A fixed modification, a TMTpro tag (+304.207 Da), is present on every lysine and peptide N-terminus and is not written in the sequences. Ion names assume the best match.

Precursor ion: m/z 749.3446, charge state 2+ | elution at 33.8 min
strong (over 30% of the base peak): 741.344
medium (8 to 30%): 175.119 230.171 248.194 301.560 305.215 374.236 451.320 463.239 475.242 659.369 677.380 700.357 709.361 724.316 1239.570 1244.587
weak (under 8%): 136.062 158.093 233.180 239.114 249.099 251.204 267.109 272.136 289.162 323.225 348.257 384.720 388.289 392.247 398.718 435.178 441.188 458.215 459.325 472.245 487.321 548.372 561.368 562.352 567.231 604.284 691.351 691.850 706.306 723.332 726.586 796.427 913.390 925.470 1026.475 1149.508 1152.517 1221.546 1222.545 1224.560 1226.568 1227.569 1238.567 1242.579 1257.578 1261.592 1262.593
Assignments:
y1 +R 175.12
y2 +N 289.16
y3 +W 475.24
y4 +E 604.28
y5 +H 741.34
y7 +GD 913.39
y8 +L 1026.48
y1-NH3 158.09
y2-NH3 272.14
y3-NH3 458.22
y5-H2O 723.33
y5-NH3 724.32
b2-H3PO4 487.32
b4-H3PO4 659.37
b5-H3PO4 796.43
b5-H3PO4(2+) 398.72
b6-H3PO4 925.47
b6-H3PO4(2+) 463.24
p-H3PO4(2+) 700.36
int(HE-CO) 239.11
int(HE-H2O) 249.10
int(HE) 267.11
int(HEWN) 567.23
tag ion 305.22
Interpretation: S[Phospho]LGDHEWNR (prob. 99%)
PTMs: phosphorylation on S1
Share of listed intensity explained: 56%
Backbone bonds with an ion: 7 of 8
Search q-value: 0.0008
Protein's organism: Mus musculus

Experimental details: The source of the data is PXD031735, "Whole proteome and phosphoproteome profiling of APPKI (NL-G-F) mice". The sample was obtained from Mus musculus. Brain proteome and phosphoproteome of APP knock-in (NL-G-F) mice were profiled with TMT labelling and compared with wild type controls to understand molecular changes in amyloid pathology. Recorded for this sample: material: brain. Proteins were digested with trypsin. How were the spectra acquired? On Q Exactive HF, using HCD.